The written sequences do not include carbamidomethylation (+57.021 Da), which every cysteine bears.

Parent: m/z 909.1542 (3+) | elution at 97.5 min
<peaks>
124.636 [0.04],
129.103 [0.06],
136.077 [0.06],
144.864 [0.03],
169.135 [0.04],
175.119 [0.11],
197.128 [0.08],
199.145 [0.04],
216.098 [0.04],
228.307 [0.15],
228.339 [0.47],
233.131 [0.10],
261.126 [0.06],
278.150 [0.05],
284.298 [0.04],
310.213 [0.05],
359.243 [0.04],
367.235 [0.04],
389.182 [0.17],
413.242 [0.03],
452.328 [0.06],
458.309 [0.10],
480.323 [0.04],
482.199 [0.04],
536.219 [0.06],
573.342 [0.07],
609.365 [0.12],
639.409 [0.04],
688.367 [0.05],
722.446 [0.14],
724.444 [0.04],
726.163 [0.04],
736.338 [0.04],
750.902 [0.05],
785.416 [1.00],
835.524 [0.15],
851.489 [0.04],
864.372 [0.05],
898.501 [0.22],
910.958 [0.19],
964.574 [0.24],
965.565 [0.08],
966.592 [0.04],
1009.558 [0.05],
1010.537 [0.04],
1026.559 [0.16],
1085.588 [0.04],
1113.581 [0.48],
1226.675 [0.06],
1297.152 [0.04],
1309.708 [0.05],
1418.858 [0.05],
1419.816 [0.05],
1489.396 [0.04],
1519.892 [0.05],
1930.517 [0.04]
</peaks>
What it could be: {"PVLGLELLEPYQM(ox)LSQLPDDVAIR": "near certain"}
Explained intensity: 58% | Bonds covered: 17 of 23 | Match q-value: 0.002 | Protein match: TraB family (NCTC10529_00785, A0AAX2J2S2) | Neutral mass: 2724.441 Da | Residues the ladder does not order: P1-V2, P10-M13, L14-S15, A22-I23
Labelled peaks: imm. Y 136.077, a2 169.135, y1 175.119, b2 197.128, internal SQ 216.098, internal PY-CO 233.131, internal PY 261.126, b3 310.213, y3 359.243, b4 367.235, internal PYQ 389.182, internal LGLE 413.242, a5 452.328, y4 458.309, b5 480.323, internal PYQM(ox) 536.219, y5 573.342, b6 609.365, y6 688.367, b7 722.446, internal PYQM(ox)LS 736.338, y7 785.416, b8 835.524, y8 898.501, b9 964.574, y9 1026.559, y11 1226.675, y12-CH4SO 1309.708

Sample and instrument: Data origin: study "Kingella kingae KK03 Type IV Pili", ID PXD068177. Biological source: Kingella kingae PYKK081. The sample: strain: KK03; genotype: wild type; material: purified type IV pili; medium: chocolate agar. Proteolysis was carried out with trypsin. The spectra were recorded on Orbitrap Exploris 480.